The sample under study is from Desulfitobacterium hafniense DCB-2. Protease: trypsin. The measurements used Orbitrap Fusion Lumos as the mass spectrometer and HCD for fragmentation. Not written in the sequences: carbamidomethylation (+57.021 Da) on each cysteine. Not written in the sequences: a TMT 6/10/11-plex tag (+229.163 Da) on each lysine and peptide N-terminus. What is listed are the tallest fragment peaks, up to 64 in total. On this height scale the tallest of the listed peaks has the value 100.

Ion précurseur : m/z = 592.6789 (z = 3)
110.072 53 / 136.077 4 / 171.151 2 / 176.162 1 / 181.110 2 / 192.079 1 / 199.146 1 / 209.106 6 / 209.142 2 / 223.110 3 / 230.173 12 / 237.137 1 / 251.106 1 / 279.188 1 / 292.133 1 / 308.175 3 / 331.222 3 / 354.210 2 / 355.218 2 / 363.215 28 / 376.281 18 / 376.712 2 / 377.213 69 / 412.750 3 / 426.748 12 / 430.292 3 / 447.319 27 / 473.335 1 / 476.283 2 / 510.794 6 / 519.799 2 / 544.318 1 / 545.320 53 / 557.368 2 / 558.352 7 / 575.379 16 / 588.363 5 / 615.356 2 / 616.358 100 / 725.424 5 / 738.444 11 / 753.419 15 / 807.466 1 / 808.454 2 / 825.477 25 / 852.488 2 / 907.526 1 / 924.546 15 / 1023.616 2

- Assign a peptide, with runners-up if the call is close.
    TVDAHVVSYQAK (confidence 0.99)

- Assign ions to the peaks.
  376.281: y1 +K, 447.319: y2 +A, 575.379: y3 +Q, 738.444: y4 +Y, 825.477: y5 +S, 924.546: y6 +V, 1023.616: y7 +V, 331.222: b1 +T, 430.292: b2 +V, 545.320: b3 +D, 616.358: b4 +A, 753.419: b5 +H, 377.213: b5 2+, 852.488: b6 +V, 426.748: b6 2+, 476.283: b7 2+ +V, 519.799: b8 2+ +S, 557.368: y3-H2O, 558.352: y3-NH3, 807.466: y5-H2O, 808.454: y5-NH3, 907.526: y6-NH3, 510.794: b8-H2O 2+, 588.363: a4, 725.424: a5, 171.151: int. VV-CO, 181.110: int. AH-CO, 199.146: int. VV, 209.106: int. AH, 209.142: int. HV-CO, 223.110: int. SY-CO, 237.137: int. HV, 251.106: int. SY, 292.133: int. YQ, 308.175: int. AHV, 110.072: imm. H, 136.077: imm. Y, 230.173: tag ion

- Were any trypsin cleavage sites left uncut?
  None.

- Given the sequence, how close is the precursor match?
  m/z calculated: 592.6734. Resulting error: +9.3 ppm.

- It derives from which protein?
  Ubiquitin-associated-domain-containing protein (Dhaf_2232, B8FSQ4), residues 60 to 71.